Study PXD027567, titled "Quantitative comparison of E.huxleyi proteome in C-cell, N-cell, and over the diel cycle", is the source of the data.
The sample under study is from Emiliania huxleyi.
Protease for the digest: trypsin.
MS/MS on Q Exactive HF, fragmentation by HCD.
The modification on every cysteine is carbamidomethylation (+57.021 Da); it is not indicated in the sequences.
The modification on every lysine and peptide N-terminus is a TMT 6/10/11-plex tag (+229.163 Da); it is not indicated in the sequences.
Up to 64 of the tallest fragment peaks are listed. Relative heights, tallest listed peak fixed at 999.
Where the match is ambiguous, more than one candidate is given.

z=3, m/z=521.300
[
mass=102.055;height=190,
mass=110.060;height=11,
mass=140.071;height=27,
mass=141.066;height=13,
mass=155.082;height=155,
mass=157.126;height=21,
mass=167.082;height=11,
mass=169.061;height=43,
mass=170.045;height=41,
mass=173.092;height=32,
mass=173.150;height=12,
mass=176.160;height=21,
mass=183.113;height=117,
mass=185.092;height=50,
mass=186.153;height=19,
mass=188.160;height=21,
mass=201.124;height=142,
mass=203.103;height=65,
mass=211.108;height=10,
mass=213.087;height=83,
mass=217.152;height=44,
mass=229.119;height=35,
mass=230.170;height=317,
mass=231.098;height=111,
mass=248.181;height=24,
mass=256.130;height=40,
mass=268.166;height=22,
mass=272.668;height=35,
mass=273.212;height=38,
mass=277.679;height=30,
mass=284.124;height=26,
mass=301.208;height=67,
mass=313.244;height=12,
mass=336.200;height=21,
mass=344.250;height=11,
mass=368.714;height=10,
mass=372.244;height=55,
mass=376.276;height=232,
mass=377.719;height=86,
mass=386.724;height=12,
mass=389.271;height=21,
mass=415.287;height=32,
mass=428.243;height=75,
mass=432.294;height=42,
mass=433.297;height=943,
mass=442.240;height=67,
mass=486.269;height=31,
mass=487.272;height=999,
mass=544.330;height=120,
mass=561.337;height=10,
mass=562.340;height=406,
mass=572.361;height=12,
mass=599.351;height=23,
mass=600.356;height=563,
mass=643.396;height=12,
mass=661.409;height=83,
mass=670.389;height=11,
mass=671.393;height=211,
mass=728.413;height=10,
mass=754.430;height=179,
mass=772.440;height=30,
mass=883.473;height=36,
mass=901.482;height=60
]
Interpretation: AADIATEVEGK
Certainty: almost certain, 99%
Modified residues: only the fixed ones
Chemical formula: C62[13C]8H118N14[15N]2O23
Calculated monoisotopic mass: 1560.8765 Da
Explained intensity: 84%
Bond coverage: 10 of 10
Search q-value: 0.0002
Measured neutral mass: 1560.878 Da
Annotation:
- imm. E, 102.06
- int(AT-18), 155.08
- int(AT), 173.09
- int(DI-28), 201.12
- int(TE-28), 203.10
- int(TE-18), 213.09
- y2(2+), 217.15
- int(DI), 229.12
- whole tag, 230.17
- int(TE), 231.10
- y3-18(2+), 272.67
- a1, 273.21
- b1, 301.21
- a2, 344.25
- b2, 372.24
- y1, 376.28
- y5-18(2+), 386.72
- y2-18, 415.29
- y2, 433.30
- b3, 487.27
- y3-18, 544.33
- y3, 562.34
- a4, 572.36
- b4, 600.36
- y4-18, 643.40
- y4, 661.41
- b5, 671.39
- b6-18, 754.43
- b6, 772.44
- b7-18, 883.47
- b7, 901.48